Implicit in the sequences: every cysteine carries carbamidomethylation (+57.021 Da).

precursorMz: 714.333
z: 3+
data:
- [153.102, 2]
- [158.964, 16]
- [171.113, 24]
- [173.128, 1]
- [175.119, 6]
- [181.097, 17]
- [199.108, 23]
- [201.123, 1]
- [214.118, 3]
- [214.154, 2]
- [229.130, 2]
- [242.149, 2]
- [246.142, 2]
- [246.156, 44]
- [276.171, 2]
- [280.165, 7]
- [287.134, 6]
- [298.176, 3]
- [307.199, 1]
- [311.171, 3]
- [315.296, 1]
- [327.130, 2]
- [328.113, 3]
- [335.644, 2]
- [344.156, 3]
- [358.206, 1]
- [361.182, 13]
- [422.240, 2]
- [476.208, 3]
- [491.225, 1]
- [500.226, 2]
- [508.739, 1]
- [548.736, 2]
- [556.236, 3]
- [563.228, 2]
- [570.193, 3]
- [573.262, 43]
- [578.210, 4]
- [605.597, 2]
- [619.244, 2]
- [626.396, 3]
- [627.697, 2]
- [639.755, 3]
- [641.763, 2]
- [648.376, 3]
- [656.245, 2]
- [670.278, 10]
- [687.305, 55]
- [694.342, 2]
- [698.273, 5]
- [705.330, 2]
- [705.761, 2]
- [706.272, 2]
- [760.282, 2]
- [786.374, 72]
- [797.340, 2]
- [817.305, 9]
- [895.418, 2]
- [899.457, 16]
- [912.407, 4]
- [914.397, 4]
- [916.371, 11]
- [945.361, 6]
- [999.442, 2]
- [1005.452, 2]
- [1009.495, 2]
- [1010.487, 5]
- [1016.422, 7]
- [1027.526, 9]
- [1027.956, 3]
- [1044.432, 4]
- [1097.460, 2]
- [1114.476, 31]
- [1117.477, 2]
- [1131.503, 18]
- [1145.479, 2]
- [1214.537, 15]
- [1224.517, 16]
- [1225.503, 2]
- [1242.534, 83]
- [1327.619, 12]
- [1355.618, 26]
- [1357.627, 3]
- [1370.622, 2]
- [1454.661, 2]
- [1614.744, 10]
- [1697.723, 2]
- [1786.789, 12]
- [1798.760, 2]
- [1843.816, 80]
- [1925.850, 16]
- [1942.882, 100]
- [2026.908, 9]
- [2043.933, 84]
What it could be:
* PTVGGDRDNSDQIVNPDDAR (very high)
Elemental formula: C85H137N29O36; Monoisotopic mass: 2139.9781 Da; Share of listed intensity explained: 84%; Protein: dolichyl-phosphooligosaccharide-protein glycotransferase (NVIE_025270, A0A060HUN4); Protein positions: 893-912; Organism: Nitrososphaera viennensis; Measured neutral mass: 2139.977 Da; Order not fixed by the main ion series: G5-D6, R7-N9
Labelled peaks:
171.113,a2
173.128,internal TV-CO
175.119,y1
181.097,y3^2
199.108,b2
201.123,internal TV
214.118,internal VN
214.154,internal QI-CO
229.130,y2-NH3
242.149,internal QI
246.156,y2
280.165,b3-H2O
287.134,y5^2
298.176,b3
311.171,internal VNP
327.130,internal NPD
328.113,internal PDD
335.644,y6-NH3^2
344.156,y6^2
361.182,y3
476.208,y4
491.225,b10-H2O^2
500.226,b10^2
548.736,b11-H2O^2
556.236,y5-NH3
573.262,y5
670.278,y6-NH3
687.305,y6
786.374,y7
899.457,y8
912.407,b9
999.442,b10
1009.495,y9-H2O
1010.487,y9-NH3
1114.476,b11
1214.537,a12
1224.517,b12-H2O
1225.503,b12-NH3
1242.534,b12
1327.619,a13
1355.618,b13
1614.744,y14
1786.789,y16
1843.816,y17
1925.850,y18-NH3
1942.882,y18
2026.908,y19-NH3
2043.933,y19

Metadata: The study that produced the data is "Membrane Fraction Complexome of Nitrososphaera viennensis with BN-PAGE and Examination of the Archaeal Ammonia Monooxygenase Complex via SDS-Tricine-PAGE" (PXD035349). Origin (species): Nitrososphaera viennensis EN76. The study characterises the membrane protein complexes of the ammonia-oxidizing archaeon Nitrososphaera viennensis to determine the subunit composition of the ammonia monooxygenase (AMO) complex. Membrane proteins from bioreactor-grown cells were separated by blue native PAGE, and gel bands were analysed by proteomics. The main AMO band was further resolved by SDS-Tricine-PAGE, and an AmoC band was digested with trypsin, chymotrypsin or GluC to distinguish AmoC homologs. enzyme=trypsin. Instrument | Q Exactive HF. Where isotope peaks gave a fragment's charge, it was converted to its singly charged m/z.